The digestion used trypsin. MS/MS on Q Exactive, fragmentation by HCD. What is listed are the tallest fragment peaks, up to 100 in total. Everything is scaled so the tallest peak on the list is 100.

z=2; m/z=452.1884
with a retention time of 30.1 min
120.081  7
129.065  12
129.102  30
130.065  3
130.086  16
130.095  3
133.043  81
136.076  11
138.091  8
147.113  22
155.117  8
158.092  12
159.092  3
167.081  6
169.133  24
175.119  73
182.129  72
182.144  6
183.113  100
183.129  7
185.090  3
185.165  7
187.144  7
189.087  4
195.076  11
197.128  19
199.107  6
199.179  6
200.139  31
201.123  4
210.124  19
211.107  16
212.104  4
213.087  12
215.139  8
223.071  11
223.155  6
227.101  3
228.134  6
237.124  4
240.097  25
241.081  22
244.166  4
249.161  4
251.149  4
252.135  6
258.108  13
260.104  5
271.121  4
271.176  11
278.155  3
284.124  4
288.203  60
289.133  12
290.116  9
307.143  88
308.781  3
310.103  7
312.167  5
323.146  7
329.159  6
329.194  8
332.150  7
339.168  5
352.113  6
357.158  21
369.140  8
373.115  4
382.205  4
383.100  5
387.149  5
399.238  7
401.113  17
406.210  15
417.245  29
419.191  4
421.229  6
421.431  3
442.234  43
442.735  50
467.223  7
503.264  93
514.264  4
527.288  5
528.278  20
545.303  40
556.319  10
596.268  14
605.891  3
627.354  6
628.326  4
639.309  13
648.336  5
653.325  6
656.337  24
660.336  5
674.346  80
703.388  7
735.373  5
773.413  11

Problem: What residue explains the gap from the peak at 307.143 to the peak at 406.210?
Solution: Gap: 99.067 | Match: valine (V) | Residue mass: 99.068

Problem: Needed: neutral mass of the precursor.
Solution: In daltons, 902.362, from (m/z − 1.00728) × 2.

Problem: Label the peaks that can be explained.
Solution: [(129.102, "y1-H2O"), (130.086, "y1-NH3"), (133.043, "immonium C(cam)"), (147.113, "y1"), (213.087, "a2"), (223.071, "b2-H2O"), (241.081, "b2"), (252.135, "y4^2+"), (289.133, "y2-H2O"), (290.116, "y2-NH3"), (307.143, "y2"), (332.150, "y5^2+"), (357.158, "internal-C(+57.02)PV"), (373.115, "a3"), (383.100, "b3-H2O"), (401.113, "b3"), (406.210, "y3"), (503.264, "y4")]

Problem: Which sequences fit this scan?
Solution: {"(-17.03)-QEC(+57.02)PVC(+57.02)K": "98%"}

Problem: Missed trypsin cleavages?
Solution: Zero missed sites.

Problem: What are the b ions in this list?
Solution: b2 and b3.

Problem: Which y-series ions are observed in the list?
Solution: y1, y2, y3, y4 and y5.

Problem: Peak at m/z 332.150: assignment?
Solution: It is y5^2+ at m/z 332.150: the last 5 residues (CPVCK), charge 2+.